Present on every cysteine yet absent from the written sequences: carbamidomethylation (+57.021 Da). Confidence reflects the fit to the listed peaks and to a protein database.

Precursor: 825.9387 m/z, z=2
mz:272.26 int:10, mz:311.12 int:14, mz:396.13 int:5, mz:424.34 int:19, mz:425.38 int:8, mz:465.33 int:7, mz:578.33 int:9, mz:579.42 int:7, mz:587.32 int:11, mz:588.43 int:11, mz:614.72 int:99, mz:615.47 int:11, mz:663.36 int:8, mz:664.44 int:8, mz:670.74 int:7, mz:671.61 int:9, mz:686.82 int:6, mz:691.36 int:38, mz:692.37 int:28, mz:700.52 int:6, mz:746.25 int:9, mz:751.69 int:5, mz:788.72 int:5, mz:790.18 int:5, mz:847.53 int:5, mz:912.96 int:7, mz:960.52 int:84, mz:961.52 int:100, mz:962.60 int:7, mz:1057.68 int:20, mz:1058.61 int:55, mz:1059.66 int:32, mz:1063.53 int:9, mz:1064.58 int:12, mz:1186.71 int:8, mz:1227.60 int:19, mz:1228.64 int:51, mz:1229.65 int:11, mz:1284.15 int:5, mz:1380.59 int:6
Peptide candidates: {"[Gln->pyro-Glu]-QQALPGIPCLLIGCK": 0.90}
PTMs: cyclisation to pyroglutamate on the N-terminus
Theoretical neutral mass: 1649.8633 Da
Error: -0.3 ppm
Matched intensity: 39%
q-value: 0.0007
Organism: Trypanosoma cruzi
Stretches of unproven order: Q1-A3, P5-G6, P8-K15
Peak assignments:
mz:272.26 int:10 "unknown", mz:311.12 int:14 "b3", mz:396.13 int:5 "a4", mz:424.34 int:19 "b4", mz:425.38 int:8 "unknown", mz:465.33 int:7 "unknown", mz:578.33 int:9 "b6", mz:579.42 int:7 "unknown", mz:587.32 int:11 "unknown", mz:588.43 int:11 "unknown", mz:614.72 int:99 "y11^2", mz:615.47 int:11 "unknown", mz:663.36 int:8 "a7", mz:664.44 int:8 "unknown", mz:670.74 int:7 "y12^2", mz:671.61 int:9 "unknown", mz:686.82 int:6 "unknown", mz:691.36 int:38 "b7", mz:692.37 int:28 "unknown", mz:700.52 int:6 "unknown", mz:746.25 int:9 "unknown", mz:751.69 int:5 "unknown", mz:788.72 int:5 "unknown", mz:790.18 int:5 "unknown", mz:847.53 int:5 "unknown", mz:912.96 int:7 "unknown", mz:960.52 int:84 "y8", mz:961.52 int:100 "unknown", mz:962.60 int:7 "unknown", mz:1057.68 int:20 "unknown", mz:1058.61 int:55 "unknown", mz:1059.66 int:32 "unknown", mz:1063.53 int:9 "unknown", mz:1064.58 int:12 "unknown", mz:1186.71 int:8 "unknown", mz:1227.60 int:19 "y11", mz:1228.64 int:51 "unknown", mz:1229.65 int:11 "unknown", mz:1284.15 int:5 "unknown", mz:1380.59 int:6 "unknown"

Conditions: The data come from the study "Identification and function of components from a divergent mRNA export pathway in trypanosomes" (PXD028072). Sampled organism(s): Trypanosoma cruzi Dm28c. Sample details: strain: Dm28c; genotype: wild type. Proteolytic enzyme: trypsin. The peptides were measured on LTQ Orbitrap XL ETD. Fragment m/z values are accurate only to about 0.5.